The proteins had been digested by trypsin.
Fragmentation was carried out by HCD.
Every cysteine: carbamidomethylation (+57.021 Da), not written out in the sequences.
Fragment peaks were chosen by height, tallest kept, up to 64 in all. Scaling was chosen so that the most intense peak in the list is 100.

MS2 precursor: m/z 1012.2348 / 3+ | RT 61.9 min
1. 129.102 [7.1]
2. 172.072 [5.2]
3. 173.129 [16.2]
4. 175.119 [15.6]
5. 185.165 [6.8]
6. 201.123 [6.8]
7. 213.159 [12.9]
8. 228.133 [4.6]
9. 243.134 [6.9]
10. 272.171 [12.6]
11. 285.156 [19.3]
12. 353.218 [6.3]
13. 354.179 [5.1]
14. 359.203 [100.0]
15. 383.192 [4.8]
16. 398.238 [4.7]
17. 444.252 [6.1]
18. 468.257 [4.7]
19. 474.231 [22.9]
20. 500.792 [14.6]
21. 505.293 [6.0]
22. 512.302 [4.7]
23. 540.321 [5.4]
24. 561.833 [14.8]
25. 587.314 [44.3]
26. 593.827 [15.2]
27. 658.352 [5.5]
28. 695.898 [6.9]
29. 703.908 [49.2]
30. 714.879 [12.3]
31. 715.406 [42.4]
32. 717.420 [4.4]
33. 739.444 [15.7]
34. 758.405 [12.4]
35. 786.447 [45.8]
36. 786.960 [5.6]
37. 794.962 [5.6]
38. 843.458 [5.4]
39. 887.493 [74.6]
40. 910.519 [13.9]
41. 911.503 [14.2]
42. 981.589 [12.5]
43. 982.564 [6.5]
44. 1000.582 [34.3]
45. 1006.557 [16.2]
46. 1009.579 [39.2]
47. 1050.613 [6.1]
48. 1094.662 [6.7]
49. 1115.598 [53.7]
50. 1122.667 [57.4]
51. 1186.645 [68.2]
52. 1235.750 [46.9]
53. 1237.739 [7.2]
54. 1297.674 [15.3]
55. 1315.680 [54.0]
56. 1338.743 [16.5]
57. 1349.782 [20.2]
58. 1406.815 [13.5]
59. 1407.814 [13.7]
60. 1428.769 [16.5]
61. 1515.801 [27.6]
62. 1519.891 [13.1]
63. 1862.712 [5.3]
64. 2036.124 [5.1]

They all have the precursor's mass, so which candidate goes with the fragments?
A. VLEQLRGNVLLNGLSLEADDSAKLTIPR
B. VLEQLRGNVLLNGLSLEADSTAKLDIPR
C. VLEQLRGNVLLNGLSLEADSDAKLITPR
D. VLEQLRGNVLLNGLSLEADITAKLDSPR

Choice D, VLEQLRGNVLLNGLSLEADITAKLDSPR. The counts of b and y ions that match are 26 for A, 26 for B, 26 for C and 34 for D.

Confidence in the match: 99%
Identified fragments: 359.203: y3 | 887.493: y8 | 1186.645: y11 | 1122.667: b10 | 1315.680: y12 | 1115.598: y10 | 703.908: b13++ | 1235.750: b11 | 786.447: y7 | 587.314: y5 | 715.406: y6 | 1009.579: b9 | 1000.582: y9 | 1515.801: y14 | 474.231: y4 | 1349.782: b12 | 285.156: y5-H2O++ | 1428.769: y13 | 1338.743: b25++ | 1006.557: prec-NH3+++ | 173.129: int LS-CO | 739.444: b6 | 175.119: y1 | 1297.674: y12-H2O | 593.827: y11++ | 561.833: b10++ | 500.792: y9++ | 910.519: b8 | 1407.814: b13 13C | 1406.815: b13 | 1519.891: b14 | 213.159: b2 | 272.171: y2 | 981.589: a9 | 758.405: y14++ | 714.879: y13++ | 243.134: int LE | 185.165: a2 | 201.123: int LS | 1094.662: a10 | 982.564: y9-H2O | 444.252: y8++ | 505.293: b9++ | 794.962: b15-H2O++ | 658.352: y12++ | 843.458: y16++ | 172.072: int GN | 398.238: int LLNG | 228.133: int LN